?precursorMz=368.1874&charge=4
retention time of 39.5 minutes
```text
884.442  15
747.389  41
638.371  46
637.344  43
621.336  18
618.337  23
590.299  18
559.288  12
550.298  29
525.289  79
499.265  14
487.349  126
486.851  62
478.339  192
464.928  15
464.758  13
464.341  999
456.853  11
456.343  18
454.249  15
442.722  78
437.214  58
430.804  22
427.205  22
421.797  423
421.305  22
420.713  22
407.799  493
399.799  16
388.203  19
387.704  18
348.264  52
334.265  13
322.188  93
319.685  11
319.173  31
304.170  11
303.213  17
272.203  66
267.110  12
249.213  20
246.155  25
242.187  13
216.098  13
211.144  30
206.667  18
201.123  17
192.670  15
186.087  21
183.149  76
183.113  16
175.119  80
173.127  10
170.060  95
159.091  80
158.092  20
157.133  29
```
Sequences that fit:
* WSQAIHEEWKR, fairly confident, 90%
Elemental formula: C67H96N20O18
Mass error: -0.4 ppm
Intensity explained: 9%
Bonds covered: 5 of 10
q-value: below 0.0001
Precursor neutral mass: 1468.720 Da
Residues whose order the peaks leave open: W1-A4, H6-E7, E8-W9
Marked peaks: y1-NH3 158.092, imm(W) 159.091, y1 175.119, y2 303.213, y6 2+ 442.722, y7 2+ 499.265, y9-NH3 2+ 590.299, y4 618.337, y6 884.442
Probably mixed in: GGALDFR (2+), giving b3 186.087, y2 322.188, y3 437.214, y4 550.298, y5 621.336

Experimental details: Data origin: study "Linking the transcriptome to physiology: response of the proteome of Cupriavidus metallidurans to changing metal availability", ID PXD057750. The analysed material came from Cupriavidus metallidurans CH34. The sample: medium: Tris-buffered mineral salt medium with sodium gluconate. Digest: trypsin. Mass spectrometer Orbitrap Exploris 480, fragmentation HCD.